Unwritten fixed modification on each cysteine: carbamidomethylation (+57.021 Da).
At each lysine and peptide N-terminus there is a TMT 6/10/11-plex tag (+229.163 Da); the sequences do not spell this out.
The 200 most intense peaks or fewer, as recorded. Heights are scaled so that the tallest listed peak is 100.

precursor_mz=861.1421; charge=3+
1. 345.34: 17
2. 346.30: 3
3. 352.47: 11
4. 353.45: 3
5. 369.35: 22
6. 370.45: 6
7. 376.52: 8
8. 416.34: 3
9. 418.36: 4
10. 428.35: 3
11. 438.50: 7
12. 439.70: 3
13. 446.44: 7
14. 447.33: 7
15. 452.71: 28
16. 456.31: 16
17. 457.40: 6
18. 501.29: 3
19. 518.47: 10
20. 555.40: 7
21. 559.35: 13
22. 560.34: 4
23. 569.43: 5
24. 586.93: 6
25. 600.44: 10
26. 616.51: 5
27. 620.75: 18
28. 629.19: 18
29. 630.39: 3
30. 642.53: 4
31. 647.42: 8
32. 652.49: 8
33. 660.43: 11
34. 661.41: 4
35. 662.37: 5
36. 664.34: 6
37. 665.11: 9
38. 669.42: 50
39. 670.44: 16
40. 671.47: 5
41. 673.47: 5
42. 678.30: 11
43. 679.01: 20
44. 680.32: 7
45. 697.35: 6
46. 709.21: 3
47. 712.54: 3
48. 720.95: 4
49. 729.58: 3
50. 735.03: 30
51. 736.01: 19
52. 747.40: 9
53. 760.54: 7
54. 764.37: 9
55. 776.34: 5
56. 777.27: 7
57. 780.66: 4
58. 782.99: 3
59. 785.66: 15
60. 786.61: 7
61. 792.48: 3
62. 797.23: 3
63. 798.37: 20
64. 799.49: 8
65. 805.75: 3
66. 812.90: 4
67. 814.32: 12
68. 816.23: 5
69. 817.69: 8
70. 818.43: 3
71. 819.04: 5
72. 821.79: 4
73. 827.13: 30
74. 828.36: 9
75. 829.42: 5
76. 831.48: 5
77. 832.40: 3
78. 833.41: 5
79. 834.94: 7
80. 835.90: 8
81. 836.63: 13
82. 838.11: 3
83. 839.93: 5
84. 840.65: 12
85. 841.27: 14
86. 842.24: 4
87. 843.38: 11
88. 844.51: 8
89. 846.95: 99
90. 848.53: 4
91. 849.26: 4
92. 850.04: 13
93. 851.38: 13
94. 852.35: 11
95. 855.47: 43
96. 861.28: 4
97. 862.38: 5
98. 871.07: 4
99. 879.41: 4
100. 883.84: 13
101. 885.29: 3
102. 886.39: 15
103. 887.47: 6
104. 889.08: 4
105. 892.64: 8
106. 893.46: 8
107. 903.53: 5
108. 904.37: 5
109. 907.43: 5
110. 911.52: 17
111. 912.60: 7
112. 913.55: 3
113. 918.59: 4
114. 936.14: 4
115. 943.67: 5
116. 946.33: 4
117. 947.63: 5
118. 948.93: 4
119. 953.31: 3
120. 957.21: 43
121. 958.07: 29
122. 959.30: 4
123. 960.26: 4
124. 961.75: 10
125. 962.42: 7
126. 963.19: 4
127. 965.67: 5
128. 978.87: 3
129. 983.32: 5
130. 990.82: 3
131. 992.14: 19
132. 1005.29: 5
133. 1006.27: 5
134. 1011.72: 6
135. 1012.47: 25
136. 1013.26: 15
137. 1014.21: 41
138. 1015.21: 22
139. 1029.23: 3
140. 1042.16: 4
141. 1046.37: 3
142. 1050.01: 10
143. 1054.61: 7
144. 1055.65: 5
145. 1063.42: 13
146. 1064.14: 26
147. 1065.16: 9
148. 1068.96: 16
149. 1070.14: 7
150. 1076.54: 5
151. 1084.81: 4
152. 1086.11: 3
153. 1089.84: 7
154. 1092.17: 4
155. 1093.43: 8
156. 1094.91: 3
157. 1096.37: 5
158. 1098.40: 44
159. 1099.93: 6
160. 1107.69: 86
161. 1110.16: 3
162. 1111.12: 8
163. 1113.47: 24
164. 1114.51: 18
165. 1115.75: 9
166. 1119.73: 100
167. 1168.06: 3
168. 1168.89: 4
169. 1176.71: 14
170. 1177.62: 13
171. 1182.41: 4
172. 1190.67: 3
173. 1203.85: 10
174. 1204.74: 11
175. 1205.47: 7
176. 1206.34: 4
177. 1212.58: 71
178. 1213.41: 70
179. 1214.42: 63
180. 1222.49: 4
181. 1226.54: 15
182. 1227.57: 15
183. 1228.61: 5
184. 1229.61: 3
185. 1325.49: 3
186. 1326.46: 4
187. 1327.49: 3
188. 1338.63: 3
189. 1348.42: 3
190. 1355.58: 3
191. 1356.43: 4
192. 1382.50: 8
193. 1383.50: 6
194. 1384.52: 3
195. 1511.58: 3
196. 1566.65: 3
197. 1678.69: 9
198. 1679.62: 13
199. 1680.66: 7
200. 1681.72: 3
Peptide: DTLTSRPAQGVITTLENVSPPR (prob. 99%)
Calculated monoisotopic mass: 2580.4074 Da | Bond coverage: 16 of 21 | Protein: Fibronectin (Fn1, P11276) | Location: 1887-1908 | Taxon: Mus musculus | Order not shown by the fragments: P7-Q9, G10-V11, P20-R22
Peak annotations: 369.35 = y3 +PPR, 456.31 = y4 +S, 555.40 = y5 +V, 669.42 = y6 +N, 798.37 = y7 +E, 911.52 = y8 +L, 1012.47 = y9 +T, 1113.47 = y10 +T, 1226.54 = y11 +I, 1678.69 = y16, 961.75 = y18++ +SR, 1068.96 = y20++ +LT, 345.34 = b1 +D, 559.35 = b3 +TL, 660.43 = b4 +T, 747.40 = b5 +S, 903.53 = b6 +R, 600.44 = b9++ +PAQ, 678.30 = b11++ +GV, 735.03 = b12++ +I, 785.66 = b13++ +T, 835.90 = b14++ +T, 957.21 = b16++ +LE, 1014.21 = b17++ +N, 1063.42 = b18++ +V, 893.46 = y8-H2O, 886.39 = b6-NH3, 827.13 = b14-H2O++, 855.47 = precursor-H2O+++, 370.45 = y3 iso1, 457.40 = y4 iso1, 560.34 = b3 iso1, 661.41 = b4 iso1, 670.44 = y6 iso1, 799.49 = y7 iso1, 887.47 = b6-NH3 iso1, 912.60 = y8 iso1, 1114.51 = y10 iso1

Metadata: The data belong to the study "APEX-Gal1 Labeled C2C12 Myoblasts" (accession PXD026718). The origin of the sample is Mus musculus. Sample details: strain: C2C12; material: myoblast cells; treatment: APEX-galectin-1 proximity labeling; extract: streptavidin enrichment of biotinylated proteins. Proteins were cut into peptides with trypsin. These are CID spectra acquired on Orbitrap Fusion. Fragments were measured at unit resolution, so match them within 0.5 m/z.